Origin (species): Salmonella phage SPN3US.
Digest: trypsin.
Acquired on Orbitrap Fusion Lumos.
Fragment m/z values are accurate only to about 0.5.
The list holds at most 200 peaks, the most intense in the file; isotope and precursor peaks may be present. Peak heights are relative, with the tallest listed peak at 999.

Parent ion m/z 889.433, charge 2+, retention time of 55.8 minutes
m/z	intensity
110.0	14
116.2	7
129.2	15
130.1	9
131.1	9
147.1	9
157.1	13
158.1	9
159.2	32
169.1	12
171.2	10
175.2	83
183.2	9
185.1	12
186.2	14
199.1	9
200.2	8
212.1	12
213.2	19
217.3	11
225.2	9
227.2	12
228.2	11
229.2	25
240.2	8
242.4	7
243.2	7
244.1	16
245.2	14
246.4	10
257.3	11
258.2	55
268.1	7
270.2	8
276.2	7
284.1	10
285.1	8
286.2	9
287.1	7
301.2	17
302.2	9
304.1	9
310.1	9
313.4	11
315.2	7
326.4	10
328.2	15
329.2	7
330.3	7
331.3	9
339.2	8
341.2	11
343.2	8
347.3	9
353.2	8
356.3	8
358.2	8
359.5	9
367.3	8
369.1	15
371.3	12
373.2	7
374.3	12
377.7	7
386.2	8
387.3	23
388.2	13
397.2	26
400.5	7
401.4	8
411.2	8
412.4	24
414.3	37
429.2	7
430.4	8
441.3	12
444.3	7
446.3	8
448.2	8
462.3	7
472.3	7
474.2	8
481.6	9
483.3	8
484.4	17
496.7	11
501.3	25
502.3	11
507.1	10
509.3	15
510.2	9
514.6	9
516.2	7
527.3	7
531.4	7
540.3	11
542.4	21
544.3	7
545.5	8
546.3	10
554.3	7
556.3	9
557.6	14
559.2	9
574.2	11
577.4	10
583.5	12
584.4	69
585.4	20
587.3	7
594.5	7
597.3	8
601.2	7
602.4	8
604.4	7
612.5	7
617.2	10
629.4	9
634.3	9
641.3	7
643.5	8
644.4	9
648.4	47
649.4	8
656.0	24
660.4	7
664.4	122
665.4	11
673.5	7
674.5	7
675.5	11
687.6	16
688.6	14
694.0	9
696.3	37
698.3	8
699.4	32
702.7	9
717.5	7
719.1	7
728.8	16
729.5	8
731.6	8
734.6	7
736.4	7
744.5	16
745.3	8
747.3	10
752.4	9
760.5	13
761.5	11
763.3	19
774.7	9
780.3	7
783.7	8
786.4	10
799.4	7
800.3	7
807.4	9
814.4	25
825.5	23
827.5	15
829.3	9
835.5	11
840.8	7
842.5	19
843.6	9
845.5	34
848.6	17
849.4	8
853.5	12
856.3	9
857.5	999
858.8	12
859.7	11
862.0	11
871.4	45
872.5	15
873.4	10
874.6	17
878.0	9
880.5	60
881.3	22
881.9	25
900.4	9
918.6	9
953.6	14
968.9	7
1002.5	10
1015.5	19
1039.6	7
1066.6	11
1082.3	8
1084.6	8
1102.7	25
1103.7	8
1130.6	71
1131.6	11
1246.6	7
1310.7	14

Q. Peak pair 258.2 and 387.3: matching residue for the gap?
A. Observed difference: 129.1. Matching residue: glutamate (E). Residue mass: 129.0.

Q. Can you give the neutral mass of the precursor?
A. Neutral mass: 1776.851 Da; formula: (m/z − 1.00728) × 2.

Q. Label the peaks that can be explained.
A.
y1 175.2
y4 414.3
y5 501.3
y6 648.4
y12²⁺ 696.3
b2 159.2
b3 258.2
b4 387.3
y2-NH3 229.2
y4-NH3 397.2
parent-H2O²⁺ 880.5
y5+i 502.3
y6+i 649.4

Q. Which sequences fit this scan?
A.
- SAVEPFIRDDM(ox)SPAAR - secure

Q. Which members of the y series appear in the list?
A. y1, y4, y5, y6 and y12.

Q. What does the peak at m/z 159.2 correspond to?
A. What appears at m/z 159.2 is b2, namely the first 2 residues (SA), charge 1+.

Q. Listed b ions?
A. b2, b3 and b4.

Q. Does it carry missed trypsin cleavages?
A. 1 missed: after R8.